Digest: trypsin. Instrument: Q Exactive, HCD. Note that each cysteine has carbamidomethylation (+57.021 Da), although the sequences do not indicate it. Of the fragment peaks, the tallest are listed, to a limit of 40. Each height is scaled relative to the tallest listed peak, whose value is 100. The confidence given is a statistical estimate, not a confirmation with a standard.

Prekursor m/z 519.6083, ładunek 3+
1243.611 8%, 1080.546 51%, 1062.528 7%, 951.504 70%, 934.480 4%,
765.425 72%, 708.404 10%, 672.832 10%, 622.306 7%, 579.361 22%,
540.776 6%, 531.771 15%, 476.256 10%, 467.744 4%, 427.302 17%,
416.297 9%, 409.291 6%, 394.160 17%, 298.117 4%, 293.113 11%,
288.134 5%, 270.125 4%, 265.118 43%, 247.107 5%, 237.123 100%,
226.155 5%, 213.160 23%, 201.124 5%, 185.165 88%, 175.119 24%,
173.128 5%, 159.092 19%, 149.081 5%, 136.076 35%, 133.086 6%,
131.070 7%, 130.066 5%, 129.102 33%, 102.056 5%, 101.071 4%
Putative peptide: IVTYEWGEYIKR
Confidence: very strong, 99%
Chemical formula: C74H109N17O20; Monoisotopic mass: 1555.8035 Da; Explained intensity: 87%; Precursor neutral mass: 1555.803 Da; Stretches of unproven order: I1-V2, I10-K11
Matched peaks: int(TY-CO) = 237.123, a_2 = 185.165, y_6 = 765.425, y_7 = 951.504, y_8 = 1080.546, int(TY) = 265.118, immonium Y = 136.076, y_1 = 175.119, b_2 = 213.160, y_4 = 579.361, immonium W = 159.092, int(TYE) = 394.160, y_8-H2O^2+ = 531.771, int(YE) = 293.113, y_7^2+ = 476.256, y_5 = 708.404, y_10^2+ = 672.832, y_3 = 416.297, y_9 = 1243.611, y_9^2+ = 622.306, y_8-H2O = 1062.528, y_8^2+ = 540.776, int(VT-CO) = 173.128, int(VT) = 201.124, int(TY-H2O) = 247.107, immonium E = 102.056, y_7-NH3^2+ = 467.744, y_7-NH3 = 934.480